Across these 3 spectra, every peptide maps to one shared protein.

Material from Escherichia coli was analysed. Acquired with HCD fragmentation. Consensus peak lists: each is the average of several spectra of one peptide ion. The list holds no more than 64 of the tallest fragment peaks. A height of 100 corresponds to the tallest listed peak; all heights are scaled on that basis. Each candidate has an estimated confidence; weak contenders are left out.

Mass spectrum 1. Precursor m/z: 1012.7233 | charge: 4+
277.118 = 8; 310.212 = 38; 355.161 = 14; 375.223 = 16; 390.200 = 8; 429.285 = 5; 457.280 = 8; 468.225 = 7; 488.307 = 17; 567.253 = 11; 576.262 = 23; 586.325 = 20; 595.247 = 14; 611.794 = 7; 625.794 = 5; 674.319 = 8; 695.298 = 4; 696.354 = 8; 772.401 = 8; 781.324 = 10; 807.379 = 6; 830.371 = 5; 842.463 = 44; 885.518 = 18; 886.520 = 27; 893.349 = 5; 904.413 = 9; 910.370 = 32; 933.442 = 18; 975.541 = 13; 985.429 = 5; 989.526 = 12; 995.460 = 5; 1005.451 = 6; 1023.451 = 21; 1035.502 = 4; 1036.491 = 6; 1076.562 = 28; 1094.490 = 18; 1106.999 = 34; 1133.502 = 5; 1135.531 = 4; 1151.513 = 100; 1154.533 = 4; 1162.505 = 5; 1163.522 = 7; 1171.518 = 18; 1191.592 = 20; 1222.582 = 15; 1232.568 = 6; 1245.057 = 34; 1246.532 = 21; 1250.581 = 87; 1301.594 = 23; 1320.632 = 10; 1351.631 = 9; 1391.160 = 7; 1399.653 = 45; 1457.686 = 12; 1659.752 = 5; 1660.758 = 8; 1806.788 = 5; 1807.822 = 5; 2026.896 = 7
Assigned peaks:
- y3 +LDK, 375.223
- y4 +L, 488.307
- y7 +PQE, 842.463
- y8 +F, 989.526
- y9 +S, 1076.562
- y10 +N(deam), 1191.592
- y11 +E, 1320.632
- y12 +H, 1457.686
- y14 +SD, 1659.752
- y14²⁺, 830.371
- y17 +GYF, 2026.896
- y18²⁺ +W, 1106.999
- y19²⁺ +E, 1171.518
- y20²⁺ +F, 1245.057
- y21²⁺ +L, 1301.594
- y23²⁺ +PV, 1399.653
- y23³⁺, 933.442
- b6, 595.247
- b7 +W, 781.324
- b8 +E, 910.370
- b9 +I, 1023.451
- b10 +A, 1094.490
- b11 +G, 1151.513
- b11²⁺, 576.262
- b12 +V, 1250.581
- b12²⁺, 625.794
- b13²⁺ +P, 674.319
- y19-H2O²⁺, 1162.505
- b9-H2O, 1005.451
- b11-H2O, 1133.502
- b11-H2O²⁺, 567.253
- b12-H2O, 1232.568
- a9, 995.460
- a12, 1222.582
- int FE, 277.118
- int PVL, 310.212
- int PQE, 355.161
- int LFE, 390.200
- int PVLF, 457.280
- int PVLFE, 586.325
- int PQELLD, 696.354
- int PVLFEW, 772.401
- y14 isotope, 1660.758
Possible peptides:
#1 DTPSGHWEIAGVPVLFEWGYFSDHEN(deam)SFPQELLDK - secure

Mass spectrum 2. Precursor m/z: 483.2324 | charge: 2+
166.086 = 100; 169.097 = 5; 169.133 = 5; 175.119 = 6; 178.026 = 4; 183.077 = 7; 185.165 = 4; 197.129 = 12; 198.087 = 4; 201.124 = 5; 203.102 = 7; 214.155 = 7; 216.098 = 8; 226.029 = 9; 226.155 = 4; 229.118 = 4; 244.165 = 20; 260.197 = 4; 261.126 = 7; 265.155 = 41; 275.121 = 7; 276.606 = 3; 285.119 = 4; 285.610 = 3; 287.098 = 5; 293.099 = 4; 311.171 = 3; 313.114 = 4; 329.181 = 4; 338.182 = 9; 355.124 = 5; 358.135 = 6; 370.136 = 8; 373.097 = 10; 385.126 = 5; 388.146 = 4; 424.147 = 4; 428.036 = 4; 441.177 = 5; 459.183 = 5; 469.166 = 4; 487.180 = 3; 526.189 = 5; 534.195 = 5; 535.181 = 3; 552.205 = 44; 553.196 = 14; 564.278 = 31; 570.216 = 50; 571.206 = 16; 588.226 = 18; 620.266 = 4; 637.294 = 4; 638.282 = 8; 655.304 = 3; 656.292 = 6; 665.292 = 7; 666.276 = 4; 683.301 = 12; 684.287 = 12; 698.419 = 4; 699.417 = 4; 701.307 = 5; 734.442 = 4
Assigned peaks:
- y1 +F, 166.086
- y2 +V, 265.155
- b5, 487.180
- b6 +T, 588.226
- b7 +I, 701.307
- b2-H2O, 183.077
- b4-H2O, 355.124
- b5-H2O, 469.166
- b6-H2O, 570.216
- b7-H2O, 683.301
- b7-NH3, 684.287
- a5, 459.183
- int NT-H2O, 198.087
- int NT, 216.098
- int GDN, 287.098
- int NTI-H2O, 311.171
- int NTI, 329.181
- int AGDN, 358.135
- int GDNT, 388.146
Possible peptides:
#1 EAGDNTIVF - secure

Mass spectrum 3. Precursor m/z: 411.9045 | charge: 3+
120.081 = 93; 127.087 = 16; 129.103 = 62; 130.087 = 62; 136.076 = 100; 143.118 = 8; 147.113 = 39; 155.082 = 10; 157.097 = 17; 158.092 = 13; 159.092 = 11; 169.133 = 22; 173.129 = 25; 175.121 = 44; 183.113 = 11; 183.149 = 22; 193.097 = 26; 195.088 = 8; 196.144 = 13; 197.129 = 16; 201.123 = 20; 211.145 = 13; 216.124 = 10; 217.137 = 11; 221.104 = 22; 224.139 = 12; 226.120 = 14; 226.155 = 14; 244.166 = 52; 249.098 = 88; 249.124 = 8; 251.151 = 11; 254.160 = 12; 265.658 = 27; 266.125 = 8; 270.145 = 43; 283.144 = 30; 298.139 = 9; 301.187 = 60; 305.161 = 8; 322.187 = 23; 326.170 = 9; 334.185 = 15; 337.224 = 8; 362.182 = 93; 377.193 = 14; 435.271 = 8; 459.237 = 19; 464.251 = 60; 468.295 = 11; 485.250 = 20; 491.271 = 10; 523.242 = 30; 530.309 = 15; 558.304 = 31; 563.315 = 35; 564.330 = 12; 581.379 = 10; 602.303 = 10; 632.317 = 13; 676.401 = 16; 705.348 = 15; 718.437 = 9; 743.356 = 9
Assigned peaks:
- y1 +K, 147.113
- y2 +P, 244.166
- y3 +G, 301.187
- y4 +Y, 464.251
- y5 +V, 563.315
- y6 +L, 676.401
- b2 +E(pyro)H, 249.098
- b3 +I, 362.182
- b4 +P, 459.237
- b5 +V, 558.304
- y1-H2O, 129.103
- y1-NH3, 130.087
- y2-H2O, 226.155
- a2, 221.104
- a3, 334.185
- a5, 530.309
- int GP-CO, 127.087
- int GP, 155.082
- int PV-CO, 169.133
- int IP-CO, 183.149
- int PV, 197.129
- int IP, 211.145
- int HI, 251.151
- immonium Y, 136.076
Possible peptides:
#1 E(pyro)HIPVLVYGPK - secure

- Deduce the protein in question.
  Phosphopentomutase (deoB, P0A6K6).

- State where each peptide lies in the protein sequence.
  DTPSGHWEIAGVPVLFEWGYFSDHENSFPQELLDK (97-131), EAGDNTIVF (291-299), EHIPVLVYGPK (362-372).

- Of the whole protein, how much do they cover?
  A total of 55 of 407 residues (14%).